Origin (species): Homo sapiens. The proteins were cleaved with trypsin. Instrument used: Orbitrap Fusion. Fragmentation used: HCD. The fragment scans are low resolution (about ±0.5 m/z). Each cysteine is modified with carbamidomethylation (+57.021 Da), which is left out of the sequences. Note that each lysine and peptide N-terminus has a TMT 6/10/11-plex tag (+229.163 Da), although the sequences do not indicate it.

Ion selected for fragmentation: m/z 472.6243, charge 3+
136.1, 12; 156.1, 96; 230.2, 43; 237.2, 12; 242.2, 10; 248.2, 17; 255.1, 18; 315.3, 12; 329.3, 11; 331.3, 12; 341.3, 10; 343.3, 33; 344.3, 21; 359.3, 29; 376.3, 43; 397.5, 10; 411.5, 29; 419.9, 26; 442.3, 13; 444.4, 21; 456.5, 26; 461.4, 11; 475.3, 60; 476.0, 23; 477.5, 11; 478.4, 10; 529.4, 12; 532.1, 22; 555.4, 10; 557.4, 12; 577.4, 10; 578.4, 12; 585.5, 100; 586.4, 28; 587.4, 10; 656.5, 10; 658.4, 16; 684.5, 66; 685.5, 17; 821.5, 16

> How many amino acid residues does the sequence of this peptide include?
Number of residues: 10.

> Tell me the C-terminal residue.
Histidine, symbol H.

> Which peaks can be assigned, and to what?
y1 +H: 156.1
y2 +V: 255.1
b1 +L: 343.3
b2 +L: 456.5
b3 +E: 585.5
b4 +V: 684.5
b5 +H: 821.5
b5²⁺: 411.5
b6²⁺ +Q: 475.3
b7²⁺ +L: 532.1
y2-H2O: 237.2
y5-NH3: 578.4
a1: 315.3
a3: 557.4
a4: 656.5
b3 isotope: 586.4
b4 isotope: 685.5

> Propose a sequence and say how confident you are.
LLEVHQLVVH
ID confidence: very strong, 99%

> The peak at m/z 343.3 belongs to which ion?
The ion observed at m/z 343.3 is b1. It represents the first residue (L), charge 1+.

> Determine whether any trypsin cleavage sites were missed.
Zero.

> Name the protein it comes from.
Zinc finger protein 574 (ZNF574, Q6ZN55), residues 621 to 630.

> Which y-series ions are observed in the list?
y1 and y2.